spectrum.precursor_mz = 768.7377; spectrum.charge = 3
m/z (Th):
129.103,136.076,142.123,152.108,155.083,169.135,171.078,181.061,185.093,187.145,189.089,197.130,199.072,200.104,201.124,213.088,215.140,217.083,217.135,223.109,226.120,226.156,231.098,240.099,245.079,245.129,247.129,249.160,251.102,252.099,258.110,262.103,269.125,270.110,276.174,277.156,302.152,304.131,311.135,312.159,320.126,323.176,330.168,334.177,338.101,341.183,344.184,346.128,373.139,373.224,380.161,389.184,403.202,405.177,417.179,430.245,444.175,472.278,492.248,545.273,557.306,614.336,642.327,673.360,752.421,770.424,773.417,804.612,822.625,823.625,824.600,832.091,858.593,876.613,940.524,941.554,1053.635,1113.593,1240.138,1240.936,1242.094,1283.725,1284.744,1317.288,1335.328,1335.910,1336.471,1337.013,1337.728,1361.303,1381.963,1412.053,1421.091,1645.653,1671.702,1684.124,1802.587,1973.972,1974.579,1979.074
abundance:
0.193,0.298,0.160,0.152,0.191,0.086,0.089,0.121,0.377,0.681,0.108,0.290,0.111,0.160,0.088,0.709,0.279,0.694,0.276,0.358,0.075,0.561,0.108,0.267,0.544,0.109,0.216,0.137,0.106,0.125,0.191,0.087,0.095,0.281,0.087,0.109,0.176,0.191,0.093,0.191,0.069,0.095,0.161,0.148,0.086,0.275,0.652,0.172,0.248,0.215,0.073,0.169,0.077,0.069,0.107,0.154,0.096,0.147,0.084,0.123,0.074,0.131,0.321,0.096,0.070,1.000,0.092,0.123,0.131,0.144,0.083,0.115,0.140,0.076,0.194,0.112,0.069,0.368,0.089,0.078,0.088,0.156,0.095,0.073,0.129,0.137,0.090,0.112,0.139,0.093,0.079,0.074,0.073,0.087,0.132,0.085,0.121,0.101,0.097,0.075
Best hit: LTDEQASYLGLPKDGPFKPDI - highly likely
PTMs: none; Chemical formula: C105H162N24O34; Monoisotopic mass: 2303.1685 Da; Error: +9.9 ppm; Bonds covered: 8 of 20; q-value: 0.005; Taxon: Mytilus galloprovincialis; Termini: one end was not made by the enzyme
Interpreted peaks: {"imm. Y": 136.076, "a2": 187.145, "b2-H2O": 197.130, "b2": 215.140, "y2": 247.129, "internal DGP": 270.110, "internal GPF": 302.152, "b3-H2O": 312.159, "b3": 330.168, "internal YLG": 334.177, "internal PKD": 341.183, "y3": 344.184, "internal TDE": 346.128, "internal DEQ": 373.139, "internal PFK": 373.224, "internal DGPF": 417.179, "internal GPFK": 430.245, "internal DEQA": 444.175, "y4": 472.278, "y10^2": 557.306, "internal PKDGPF": 642.327, "y7": 773.417, "y10": 1113.593, "y12": 1283.725}

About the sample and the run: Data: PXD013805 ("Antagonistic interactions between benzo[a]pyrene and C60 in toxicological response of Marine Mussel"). Sample from Mytilus galloprovincialis. The sample: material: digestive gland. Cleavage enzyme: trypsin. Instrument of acquisition: LTQ Orbitrap Velos.